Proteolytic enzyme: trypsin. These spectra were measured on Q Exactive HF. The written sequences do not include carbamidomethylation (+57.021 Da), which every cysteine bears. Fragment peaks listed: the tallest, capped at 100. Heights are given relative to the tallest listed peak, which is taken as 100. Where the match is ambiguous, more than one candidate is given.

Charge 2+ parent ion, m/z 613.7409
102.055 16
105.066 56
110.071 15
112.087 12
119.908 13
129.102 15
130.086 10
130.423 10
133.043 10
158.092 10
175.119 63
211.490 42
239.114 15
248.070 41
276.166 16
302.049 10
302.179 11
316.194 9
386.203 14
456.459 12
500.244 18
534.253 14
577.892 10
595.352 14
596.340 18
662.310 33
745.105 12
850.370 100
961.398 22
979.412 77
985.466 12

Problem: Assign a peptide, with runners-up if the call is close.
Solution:
  SCEGMQEETR (prob. 0.99)

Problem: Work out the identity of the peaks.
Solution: 102.055 [E immonium] | 112.087 [R-NH3 immonium] | 133.043 [C(cam) immonium] | 158.092 [y1-NH3] | 175.119 [y1] | 248.070 [b2] | 276.166 [y2] | 534.253 [y4] | 662.310 [y5] | 850.370 [y7] | 961.398 [y8-H2O] | 979.412 [y8]

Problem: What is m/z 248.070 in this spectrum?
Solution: For m/z 248.070, the assignment is b2: the first 2 residues (SC), charge 1+.

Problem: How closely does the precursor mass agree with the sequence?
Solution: That is an error of -2.5 ppm, since the calculated m/z is 613.7424.